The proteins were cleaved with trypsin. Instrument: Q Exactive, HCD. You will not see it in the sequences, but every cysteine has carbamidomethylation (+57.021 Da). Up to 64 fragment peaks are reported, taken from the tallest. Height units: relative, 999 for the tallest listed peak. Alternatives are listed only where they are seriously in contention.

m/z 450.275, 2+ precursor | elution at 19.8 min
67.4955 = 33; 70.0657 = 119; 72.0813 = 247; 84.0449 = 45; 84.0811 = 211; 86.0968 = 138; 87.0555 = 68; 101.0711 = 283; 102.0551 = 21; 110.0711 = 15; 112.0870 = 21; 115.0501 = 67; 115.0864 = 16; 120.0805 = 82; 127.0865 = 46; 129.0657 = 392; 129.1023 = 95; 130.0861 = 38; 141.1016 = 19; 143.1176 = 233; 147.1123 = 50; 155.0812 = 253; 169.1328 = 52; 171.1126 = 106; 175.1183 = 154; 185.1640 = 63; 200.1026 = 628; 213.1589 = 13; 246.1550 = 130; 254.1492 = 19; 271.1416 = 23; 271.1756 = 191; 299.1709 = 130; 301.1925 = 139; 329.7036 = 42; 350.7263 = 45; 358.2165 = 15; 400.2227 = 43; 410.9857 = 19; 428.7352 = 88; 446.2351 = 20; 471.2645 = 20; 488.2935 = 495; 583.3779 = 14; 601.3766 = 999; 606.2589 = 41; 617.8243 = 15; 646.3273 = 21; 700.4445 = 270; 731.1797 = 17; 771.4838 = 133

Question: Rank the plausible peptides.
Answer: GAAVIK(+114.04)AR [99%]

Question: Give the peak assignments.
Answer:
- immonium V, 72.0813
- immonium L/I, 86.0968
- a2, 101.0711
- immonium R-NH3, 112.0870
- b2, 129.0657
- int(AV-CO), 143.1176
- int(AV), 171.1126
- y1, 175.1183
- int(VI-CO), 185.1640
- b3, 200.1026
- int(VI), 213.1589
- y2, 246.1550
- a4, 271.1756
- b4, 299.1709
- y4++, 301.1925
- y5++, 350.7263
- y3-NH3, 471.2645
- y3, 488.2935
- y4, 601.3766
- y5, 700.4445
- y6, 771.4838